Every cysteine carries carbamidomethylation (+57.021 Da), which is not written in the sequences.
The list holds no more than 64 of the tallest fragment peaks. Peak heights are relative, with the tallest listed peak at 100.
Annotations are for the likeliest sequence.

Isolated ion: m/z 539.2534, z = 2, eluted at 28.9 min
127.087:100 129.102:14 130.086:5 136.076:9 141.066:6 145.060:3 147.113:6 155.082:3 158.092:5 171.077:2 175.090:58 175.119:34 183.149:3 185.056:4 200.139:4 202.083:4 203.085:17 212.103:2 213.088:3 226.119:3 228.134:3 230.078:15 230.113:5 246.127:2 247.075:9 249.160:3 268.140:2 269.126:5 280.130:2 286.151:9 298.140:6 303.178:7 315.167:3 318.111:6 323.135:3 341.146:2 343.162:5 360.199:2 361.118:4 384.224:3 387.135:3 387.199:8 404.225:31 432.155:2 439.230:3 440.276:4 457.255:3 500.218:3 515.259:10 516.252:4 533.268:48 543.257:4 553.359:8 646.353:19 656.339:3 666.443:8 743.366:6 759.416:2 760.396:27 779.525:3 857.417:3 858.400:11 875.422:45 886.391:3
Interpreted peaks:
- y1 +R, 175.119
- y2 +Q, 303.178
- y3 +T, 404.225
- y4 +E, 533.268
- y5 +I, 646.353
- y6 +N, 760.396
- y7 +D, 875.422
- b2 +AM, 203.085
- b3 +D, 318.111
- b4 +N, 432.155
- y1-NH3, 158.092
- y2-NH3, 286.151
- y3-NH3, 387.199
- y4-H2O, 515.259
- y5-NH3(2+), 315.167
- y6-NH3, 743.366
- y7-H2O, 857.417
- y7-NH3, 858.400
- a2, 175.090
- NI-CO internal, 200.139
- DN-CO internal, 202.083
- TQ-H2O internal, 212.103
- NI internal, 228.134
- DN internal, 230.078
- TQ internal, 230.113
- MD internal, 247.075
- DNI internal, 343.162
- MDN internal, 361.118
Call: AMDNIETQR - secure
Mass error: +0.2 ppm; Matched intensity: 62%; Bond coverage: 7 of 8; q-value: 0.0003; Species: Treponema denticola; Observed mass: 1076.492 Da; Residues the ladder does not order: A1-M2

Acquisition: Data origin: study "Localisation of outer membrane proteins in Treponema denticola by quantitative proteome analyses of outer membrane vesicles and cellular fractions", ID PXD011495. The analysed material came from Treponema denticola ATCC 35405. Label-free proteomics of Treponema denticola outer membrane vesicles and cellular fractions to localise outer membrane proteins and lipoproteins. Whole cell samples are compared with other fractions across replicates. Conditions of this sample: strain: ATCC 35405. Protease: trypsin. MS/MS on Q Exactive, fragmentation by HCD.